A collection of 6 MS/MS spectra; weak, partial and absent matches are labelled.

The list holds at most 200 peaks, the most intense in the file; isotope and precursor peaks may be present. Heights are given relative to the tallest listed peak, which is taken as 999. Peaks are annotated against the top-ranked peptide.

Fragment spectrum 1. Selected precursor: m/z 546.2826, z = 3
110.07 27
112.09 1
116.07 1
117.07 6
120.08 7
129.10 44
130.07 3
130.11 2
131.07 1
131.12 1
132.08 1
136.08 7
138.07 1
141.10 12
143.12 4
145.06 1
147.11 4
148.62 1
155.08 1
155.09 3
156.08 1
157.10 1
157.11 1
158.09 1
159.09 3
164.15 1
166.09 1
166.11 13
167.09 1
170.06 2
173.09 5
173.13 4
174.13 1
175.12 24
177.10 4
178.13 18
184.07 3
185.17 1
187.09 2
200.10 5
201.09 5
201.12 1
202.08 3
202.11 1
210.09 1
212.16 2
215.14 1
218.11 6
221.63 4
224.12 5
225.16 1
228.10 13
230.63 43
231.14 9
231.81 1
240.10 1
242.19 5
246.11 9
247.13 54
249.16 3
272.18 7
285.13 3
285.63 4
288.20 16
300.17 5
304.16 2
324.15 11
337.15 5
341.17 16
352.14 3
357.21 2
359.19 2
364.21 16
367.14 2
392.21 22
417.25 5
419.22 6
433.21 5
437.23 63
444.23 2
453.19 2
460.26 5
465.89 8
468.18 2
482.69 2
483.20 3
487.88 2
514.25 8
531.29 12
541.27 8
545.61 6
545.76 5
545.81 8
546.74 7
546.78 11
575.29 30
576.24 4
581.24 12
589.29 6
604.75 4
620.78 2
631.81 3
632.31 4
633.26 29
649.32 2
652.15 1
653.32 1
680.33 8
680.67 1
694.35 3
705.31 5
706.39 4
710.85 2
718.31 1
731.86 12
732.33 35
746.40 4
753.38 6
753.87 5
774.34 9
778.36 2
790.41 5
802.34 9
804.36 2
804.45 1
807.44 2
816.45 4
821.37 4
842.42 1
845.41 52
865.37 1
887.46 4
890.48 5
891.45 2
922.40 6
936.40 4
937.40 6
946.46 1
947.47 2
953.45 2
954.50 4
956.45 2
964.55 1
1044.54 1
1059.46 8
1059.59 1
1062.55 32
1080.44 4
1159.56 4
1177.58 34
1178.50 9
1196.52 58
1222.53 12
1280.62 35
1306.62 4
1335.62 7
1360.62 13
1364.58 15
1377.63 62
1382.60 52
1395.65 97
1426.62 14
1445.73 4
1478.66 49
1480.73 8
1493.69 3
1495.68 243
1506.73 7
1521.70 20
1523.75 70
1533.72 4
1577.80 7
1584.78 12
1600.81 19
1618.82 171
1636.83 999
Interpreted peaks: 175.12 y1 | 166.11 y2(2+) | 460.26 y3 | 230.63 y3(2+) | 575.29 y4 | 1280.62 y10 | 1395.65 y11 | 465.89 y11(3+) | 1523.75 y12 | 242.19 b2 | 357.21 b3 | 1062.55 b9 | 1177.58 b10 | 589.29 b10(2+) | 1306.62 b11 | 731.86 b12(2+) | 157.11 y1-H2O | 158.09 y1-NH3 | 221.63 y3-H2O(2+) | 631.81 y10-H2O(2+) | 632.31 y10-NH3(2+) | 1377.63 y11-H2O | 1506.73 y12-NH3 | 753.38 y12-H2O(2+) | 225.16 b2-NH3 | 1044.54 b9-H2O | 1159.56 b10-H2O | 1636.83 precursor | 112.09 immonium R-NH3 | 231.14 y3(2+)+i
Interpretation: LKDVLLQVDDERR and a calcium ion in place of two protons (+37.947 Da), position not fixed by the fragments - good, 90%

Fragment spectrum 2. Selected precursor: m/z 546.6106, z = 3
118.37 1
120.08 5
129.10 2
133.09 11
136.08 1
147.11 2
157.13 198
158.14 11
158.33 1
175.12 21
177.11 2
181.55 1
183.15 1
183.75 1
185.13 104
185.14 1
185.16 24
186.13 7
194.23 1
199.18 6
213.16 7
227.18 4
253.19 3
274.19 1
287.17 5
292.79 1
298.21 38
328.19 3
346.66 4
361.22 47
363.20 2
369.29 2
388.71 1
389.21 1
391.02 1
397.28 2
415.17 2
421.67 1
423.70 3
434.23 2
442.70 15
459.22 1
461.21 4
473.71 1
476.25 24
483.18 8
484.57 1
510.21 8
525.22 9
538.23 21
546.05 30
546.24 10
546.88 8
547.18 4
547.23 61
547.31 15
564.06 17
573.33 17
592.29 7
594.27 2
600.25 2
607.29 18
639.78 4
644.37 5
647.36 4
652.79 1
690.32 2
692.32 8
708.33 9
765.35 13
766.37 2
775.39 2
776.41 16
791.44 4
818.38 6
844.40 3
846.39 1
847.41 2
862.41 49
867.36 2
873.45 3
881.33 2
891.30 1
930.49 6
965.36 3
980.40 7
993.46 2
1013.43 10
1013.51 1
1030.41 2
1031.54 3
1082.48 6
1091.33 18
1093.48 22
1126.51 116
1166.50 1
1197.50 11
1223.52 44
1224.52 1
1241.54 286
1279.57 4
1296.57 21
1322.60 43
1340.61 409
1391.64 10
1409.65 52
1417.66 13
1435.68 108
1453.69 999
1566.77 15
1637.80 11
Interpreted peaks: 175.12 y1 | 274.19 y2 | 361.22 y3 | 476.25 y4 | 607.29 y5 | 708.33 y6 | 765.35 y7 | 862.41 y8 | 1013.43 y9 | 1126.51 y10 | 1241.54 y11 | 1340.61 y12 | 1453.69 y13 | 1566.77 y14 | 185.13 b2 | 298.21 b3 | 397.28 b4 | 776.41 b7 | 930.49 b9 | 1031.54 b10 | 459.22 y4-NH3 | 690.32 y6-H2O | 844.40 y8-H2O | 1223.52 y11-H2O | 1322.60 y12-H2O | 1435.68 y13-H2O | 775.39 y14-NH3(2+) | 157.13 a2 | 369.29 a4 | 185.16 int(LV-CO) | 199.18 int(IL-CO) | 213.16 int(LV) | 227.18 int(IL) | 328.19 int(LVD) | 158.14 a2+i | 186.13 b2+i | 1224.52 y11-H2O+i
Interpretation: AILVDLEPGTMDSVR and a sodium ion in place of a proton (+21.982 Da), position not fixed by the fragments - good, 90%

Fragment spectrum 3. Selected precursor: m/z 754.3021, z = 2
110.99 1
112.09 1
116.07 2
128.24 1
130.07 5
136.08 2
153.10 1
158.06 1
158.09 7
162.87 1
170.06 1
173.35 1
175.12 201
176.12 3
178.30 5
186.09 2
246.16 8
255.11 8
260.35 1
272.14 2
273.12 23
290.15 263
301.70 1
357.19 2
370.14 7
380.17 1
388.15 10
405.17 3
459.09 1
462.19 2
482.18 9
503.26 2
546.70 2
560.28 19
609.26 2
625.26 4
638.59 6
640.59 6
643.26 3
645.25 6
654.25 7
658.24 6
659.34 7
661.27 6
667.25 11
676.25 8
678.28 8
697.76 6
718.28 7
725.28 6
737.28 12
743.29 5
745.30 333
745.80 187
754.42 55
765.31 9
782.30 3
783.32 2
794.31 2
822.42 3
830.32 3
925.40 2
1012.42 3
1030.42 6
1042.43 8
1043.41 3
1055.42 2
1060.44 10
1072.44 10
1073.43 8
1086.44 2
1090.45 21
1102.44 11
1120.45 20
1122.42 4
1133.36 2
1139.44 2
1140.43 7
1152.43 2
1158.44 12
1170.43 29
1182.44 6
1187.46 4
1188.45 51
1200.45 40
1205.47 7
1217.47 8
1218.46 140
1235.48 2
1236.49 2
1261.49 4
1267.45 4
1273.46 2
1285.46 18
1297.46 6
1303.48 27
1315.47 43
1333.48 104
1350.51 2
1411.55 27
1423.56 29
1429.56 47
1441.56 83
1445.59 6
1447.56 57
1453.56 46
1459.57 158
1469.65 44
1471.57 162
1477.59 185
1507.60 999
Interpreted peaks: none made
Interpretation: unknown

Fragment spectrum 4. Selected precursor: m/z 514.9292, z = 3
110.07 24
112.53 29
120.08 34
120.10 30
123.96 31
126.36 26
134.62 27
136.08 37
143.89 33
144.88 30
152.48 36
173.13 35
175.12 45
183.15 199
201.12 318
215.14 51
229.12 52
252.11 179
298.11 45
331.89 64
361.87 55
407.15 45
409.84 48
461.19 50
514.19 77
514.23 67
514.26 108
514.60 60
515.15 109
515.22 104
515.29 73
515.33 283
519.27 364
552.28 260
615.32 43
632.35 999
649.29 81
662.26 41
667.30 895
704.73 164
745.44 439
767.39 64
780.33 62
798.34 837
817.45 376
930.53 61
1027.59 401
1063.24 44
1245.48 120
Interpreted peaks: 175.12 y1 | 552.28 y4 | 667.30 y5 | 798.34 y6 | 252.11 b2 | 519.27 b5 | 632.35 b6 | 745.44 b7 | 649.29 y5-H2O | 780.33 y6-H2O | 615.32 b6-NH3 | 110.07 immonium H | 120.08 immonium F
Interpretation: NHPGLLLMDT[Formyl]TFR - tentative, 45%; NHPGLLLMDTT[Formyl]FR - tentative, 45%

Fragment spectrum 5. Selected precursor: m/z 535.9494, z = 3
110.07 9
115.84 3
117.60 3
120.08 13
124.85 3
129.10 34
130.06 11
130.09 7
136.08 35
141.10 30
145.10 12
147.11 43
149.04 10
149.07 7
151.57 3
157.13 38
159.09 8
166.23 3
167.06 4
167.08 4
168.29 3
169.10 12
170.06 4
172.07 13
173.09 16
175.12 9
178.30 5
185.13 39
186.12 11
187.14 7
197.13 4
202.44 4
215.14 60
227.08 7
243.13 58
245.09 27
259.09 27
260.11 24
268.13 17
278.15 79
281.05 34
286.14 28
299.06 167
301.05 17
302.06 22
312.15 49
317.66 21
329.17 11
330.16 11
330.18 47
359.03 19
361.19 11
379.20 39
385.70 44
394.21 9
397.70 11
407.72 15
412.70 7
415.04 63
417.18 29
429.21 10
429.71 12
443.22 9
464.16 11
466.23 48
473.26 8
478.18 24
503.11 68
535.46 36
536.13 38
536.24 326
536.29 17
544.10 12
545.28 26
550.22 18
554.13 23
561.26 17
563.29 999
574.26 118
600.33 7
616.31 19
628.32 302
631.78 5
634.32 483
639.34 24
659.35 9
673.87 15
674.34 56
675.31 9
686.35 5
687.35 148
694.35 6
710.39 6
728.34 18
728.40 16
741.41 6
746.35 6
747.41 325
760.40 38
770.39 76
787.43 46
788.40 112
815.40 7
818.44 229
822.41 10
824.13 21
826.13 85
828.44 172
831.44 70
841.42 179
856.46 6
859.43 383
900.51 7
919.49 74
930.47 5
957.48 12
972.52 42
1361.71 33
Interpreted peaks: 147.11 y1 | 278.15 y2 | 379.20 y3 | 466.23 y4 | 563.29 y5 | 634.32 y6 | 317.66 y6(2+) | 747.41 y7 | 818.44 y8 | 919.49 y9 | 673.87 y12(2+) | 260.11 b2 | 574.26 b4 | 687.35 b5 | 788.40 b6 | 859.43 b7 | 972.52 b8 | 129.10 y1-H2O | 130.09 y1-NH3 | 361.19 y3-H2O | 545.28 y5-H2O | 616.31 y6-H2O | 770.39 b6-H2O | 385.70 b6-H2O(2+) | 841.42 b7-H2O | 659.35 a5 | 760.40 a6 | 831.44 a7 | 141.10 int(AP-CO) | 145.10 int(TA-CO) | 157.13 int(AL-CO) | 169.10 int(AP) | 173.09 int(TA) | 185.13 int(AL) | 187.14 int(IT-CO) | 197.13 int(IT-H2O) | 215.14 int(IT) | 243.13 int(EI) | 268.13 int(PST-H2O) | 286.14 int(PST) | 417.18 int(PSTM) | 443.22 int(QK[Carbamidomethyl]E)
Interpretation: MQK[Carbamidomethyl]EITALAPSTMK - tentative, 40%; MQKE[Carbamidomethyl]ITALAPSTMK - speculative, 30%

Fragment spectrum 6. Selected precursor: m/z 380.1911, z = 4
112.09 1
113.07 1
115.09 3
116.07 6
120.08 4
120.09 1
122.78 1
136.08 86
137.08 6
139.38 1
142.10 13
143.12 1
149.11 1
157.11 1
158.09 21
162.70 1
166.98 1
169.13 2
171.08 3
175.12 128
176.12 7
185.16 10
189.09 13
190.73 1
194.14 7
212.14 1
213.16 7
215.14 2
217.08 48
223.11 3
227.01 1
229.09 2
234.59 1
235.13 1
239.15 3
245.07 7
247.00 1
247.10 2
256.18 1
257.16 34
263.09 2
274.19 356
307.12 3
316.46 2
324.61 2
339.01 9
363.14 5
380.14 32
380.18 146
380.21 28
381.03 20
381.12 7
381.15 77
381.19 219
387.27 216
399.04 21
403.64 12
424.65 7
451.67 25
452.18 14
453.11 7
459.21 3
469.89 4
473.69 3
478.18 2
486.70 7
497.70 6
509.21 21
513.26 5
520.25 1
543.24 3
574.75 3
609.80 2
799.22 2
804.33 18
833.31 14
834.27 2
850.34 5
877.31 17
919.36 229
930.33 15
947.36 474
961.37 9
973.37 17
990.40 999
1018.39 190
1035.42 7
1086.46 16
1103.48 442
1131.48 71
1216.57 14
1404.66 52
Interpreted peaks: 175.12 y1 | 274.19 y2 | 387.27 y3 | 194.14 y3(2+) | 1404.66 y12 | 833.31 b7 | 947.36 b8 | 1018.39 b9 | 1131.48 b10 | 157.11 y1-H2O | 158.09 y1-NH3 | 256.18 y2-H2O | 257.16 y2-NH3 | 930.33 b8-NH3 | 143.12 a2 | 919.36 a8 | 990.40 a9 | 1103.48 a10 | 185.16 int(IV-CO) | 213.16 int(IV) | 112.09 immonium R-NH3 | 120.08 immonium F | 136.08 immonium Y | 137.08 immonium Y+i | 176.12 y1+i
Interpretation: LGEYGFQNALIVR with a calcium ion in place of two protons (+37.947 Da) (unlocalised) - good, 90%

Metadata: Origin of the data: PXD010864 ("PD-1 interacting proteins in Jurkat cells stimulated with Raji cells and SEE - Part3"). Sample species: Homo sapiens. The proteins had been digested by trypsin. Spectra were acquired on Orbitrap Fusion Lumos. Fragment peaks have been charge-reduced to 1+ wherever their charge could be determined.